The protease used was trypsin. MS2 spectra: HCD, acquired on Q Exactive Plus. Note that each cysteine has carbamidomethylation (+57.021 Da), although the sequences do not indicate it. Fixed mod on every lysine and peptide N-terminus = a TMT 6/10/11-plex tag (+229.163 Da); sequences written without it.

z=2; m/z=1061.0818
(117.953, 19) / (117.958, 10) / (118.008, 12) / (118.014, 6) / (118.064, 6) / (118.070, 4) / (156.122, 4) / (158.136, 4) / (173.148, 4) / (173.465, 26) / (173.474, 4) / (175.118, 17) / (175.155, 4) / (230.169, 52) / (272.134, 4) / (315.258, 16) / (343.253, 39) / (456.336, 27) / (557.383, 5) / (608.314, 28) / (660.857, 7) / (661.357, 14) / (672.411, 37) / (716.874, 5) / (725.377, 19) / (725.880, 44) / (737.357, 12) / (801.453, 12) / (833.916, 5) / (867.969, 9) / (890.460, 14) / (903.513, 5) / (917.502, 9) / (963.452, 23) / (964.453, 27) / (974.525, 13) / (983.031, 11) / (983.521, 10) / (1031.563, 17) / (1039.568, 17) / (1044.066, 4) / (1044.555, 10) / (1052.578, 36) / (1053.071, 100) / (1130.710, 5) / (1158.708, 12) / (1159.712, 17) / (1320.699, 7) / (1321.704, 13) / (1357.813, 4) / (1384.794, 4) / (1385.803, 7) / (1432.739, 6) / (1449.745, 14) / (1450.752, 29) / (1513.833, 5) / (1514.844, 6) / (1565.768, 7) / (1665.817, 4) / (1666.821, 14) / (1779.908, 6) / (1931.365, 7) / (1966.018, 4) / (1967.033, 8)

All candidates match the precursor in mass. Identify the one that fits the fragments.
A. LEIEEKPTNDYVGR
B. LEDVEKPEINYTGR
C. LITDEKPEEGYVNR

Answer: C
Matched b and y ions by option: 2 for A, 2 for B and 17 for C.

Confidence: high, 99%
Interpreted peaks: 175.12 = y(1)+; 608.31 = y(5)+; 737.36 = y(6)+; 963.45 = y(8)+; 1320.70 = y(9)+; 660.86 = y(9)++; 1449.75 = y(10)+; 725.38 = y(10)++; 1665.82 = y(12)+; 343.25 = b(1)+; 456.34 = b(2)+; 557.38 = b(3)+; 672.41 = b(4)+; 801.45 = b(5)+; 1158.71 = b(6)+; 1384.79 = b(8)+; 1513.83 = b(9)+; 272.13 = y(2)-NH3+; 315.26 = a(1)+; 1130.71 = a(6)+; 230.17 = intact tag; 964.45 = y(8)+ isotope; 1159.71 = b(6)+ isotope; 1514.84 = b(9)+ isotope